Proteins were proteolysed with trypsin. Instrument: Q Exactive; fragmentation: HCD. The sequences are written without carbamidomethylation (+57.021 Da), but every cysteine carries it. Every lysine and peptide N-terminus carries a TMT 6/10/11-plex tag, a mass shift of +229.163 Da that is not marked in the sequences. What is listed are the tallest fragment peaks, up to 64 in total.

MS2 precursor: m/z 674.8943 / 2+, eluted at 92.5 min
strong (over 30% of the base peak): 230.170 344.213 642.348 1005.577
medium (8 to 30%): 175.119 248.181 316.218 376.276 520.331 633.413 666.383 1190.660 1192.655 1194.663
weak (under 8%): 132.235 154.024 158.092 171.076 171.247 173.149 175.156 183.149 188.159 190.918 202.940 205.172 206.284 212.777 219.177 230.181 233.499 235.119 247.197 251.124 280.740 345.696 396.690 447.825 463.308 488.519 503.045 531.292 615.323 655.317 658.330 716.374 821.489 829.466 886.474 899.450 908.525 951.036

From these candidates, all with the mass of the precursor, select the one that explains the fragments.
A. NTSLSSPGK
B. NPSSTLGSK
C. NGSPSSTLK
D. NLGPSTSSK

NPSSTLGSK, choice B. Matched b and y ions per candidate: 3 for A, 12 for B, 3 for C and 5 for D.

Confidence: 0.99
What each peak is: intact tag 230.17; a1+ 316.22; b1+ 344.21; y1+ 376.28; y2+ 463.31; y3+ 520.33; b4+ 615.32; y4+ 633.41; prec-NH3++ 666.38; b5+ 716.37; y6+ 821.49; b6+ 829.47; b7+ 886.47; y7+ 908.53; y8+ 1005.58